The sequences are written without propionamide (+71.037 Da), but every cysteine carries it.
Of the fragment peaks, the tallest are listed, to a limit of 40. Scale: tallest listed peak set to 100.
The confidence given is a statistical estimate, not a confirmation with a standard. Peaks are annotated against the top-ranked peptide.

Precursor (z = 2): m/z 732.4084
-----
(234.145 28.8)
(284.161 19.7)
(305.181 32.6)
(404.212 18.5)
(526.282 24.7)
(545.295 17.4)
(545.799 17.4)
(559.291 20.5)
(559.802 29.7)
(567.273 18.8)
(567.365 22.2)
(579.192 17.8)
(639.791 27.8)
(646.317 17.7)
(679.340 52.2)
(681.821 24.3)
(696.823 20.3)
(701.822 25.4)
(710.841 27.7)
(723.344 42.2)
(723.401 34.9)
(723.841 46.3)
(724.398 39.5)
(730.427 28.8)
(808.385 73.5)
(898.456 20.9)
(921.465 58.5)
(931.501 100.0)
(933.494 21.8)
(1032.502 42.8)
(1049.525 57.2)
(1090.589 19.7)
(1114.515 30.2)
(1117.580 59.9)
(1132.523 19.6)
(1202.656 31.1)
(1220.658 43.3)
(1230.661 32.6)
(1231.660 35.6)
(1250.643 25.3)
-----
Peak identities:
y2 234.15
y10 1220.66
b5 567.37
b6 730.43
b8 931.50
b9 1117.58
b9++ 559.29
b10 1230.66
y10-H2O 1202.66
p-H2O++ 723.40
b10 M+1 1231.66
Best match: SRPILYSNWLSK 99%
Mods: none | Chemical formula: C68H106N18O18 | Calculated mass: 1462.7932 Da | Error: +6.1 ppm | Matched intensity: 33% | Cleavages seen: 6 of 11 | Protein match: Cytoplasmic dynein 1 heavy chain 1 (DYNC1H1, Q14204) | Protein's organism: Homo sapiens | Precursor neutral mass: 1462.802 Da

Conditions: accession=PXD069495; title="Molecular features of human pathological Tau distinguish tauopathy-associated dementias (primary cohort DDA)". Sample: Homo sapiens. Sample details: material: cerebral cortex; clinical group: chronic traumatic encephalopathy; extract: sarkosyl-insoluble fraction. Digestion: trypsin. The mass spectrometer was timsTOF Pro.